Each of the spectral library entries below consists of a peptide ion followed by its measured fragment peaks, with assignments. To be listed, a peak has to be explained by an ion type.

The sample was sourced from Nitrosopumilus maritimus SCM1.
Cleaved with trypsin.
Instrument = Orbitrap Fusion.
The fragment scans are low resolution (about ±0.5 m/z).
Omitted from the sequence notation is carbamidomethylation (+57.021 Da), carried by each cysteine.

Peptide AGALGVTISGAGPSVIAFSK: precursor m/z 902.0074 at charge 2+
147.10|15[y1] 200.13|19[b3] 234.17|17[y2] 285.18|14[a4] 313.19|12[b4] 342.27|22[a5] 370.25|37[b5] 441.32|30[a6]
452.31|29[y4] 469.31|26[b6] 552.35|32[b7-18] 553.34|13[b7-18 iso1] 565.41|26[y5] 570.35|26[b7] 665.43|20[b8-18] 848.52|16[y8]
880.45|21[b11-18] 905.54|56[y9] 906.50|33[y9 iso1] 976.53|14[y10] 1033.62|58[y11] 1034.57|42[y11 iso1] 1120.66|100[y12] 1233.70|32[y13]
1234.75|28[y13 iso1] 1334.74|62[y14] 1490.82|21[y16] 1491.84|17[y16 iso1]
Estimated confidence: 99%

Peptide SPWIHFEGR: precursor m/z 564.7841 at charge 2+
110.02|5[imm H] 120.13|24[imm F] 157.14|21[a2 or y1-18] 159.05|31[imm W] 175.11|3[y1] 185.12|19[b2] 232.22|13[y2] 323.21|16[y5^2+]
353.21|6[b3-18] 361.23|6[y3] 371.18|35[b3] 372.21|7[b3 iso1] 472.76|19[y7^2+] 484.28|8[b4] 485.23|3[b4 iso1] 508.30|30[y4]
509.30|10[y4 iso1] 521.26|22[y8^2+] 555.82|11[p-18^2+] 621.38|3[b5] 645.32|100[y5] 758.44|40[y6] 759.47|19[y6 iso1] 768.37|4[b6]
897.44|4[b7] 944.52|26[y7]
Estimated confidence: 99%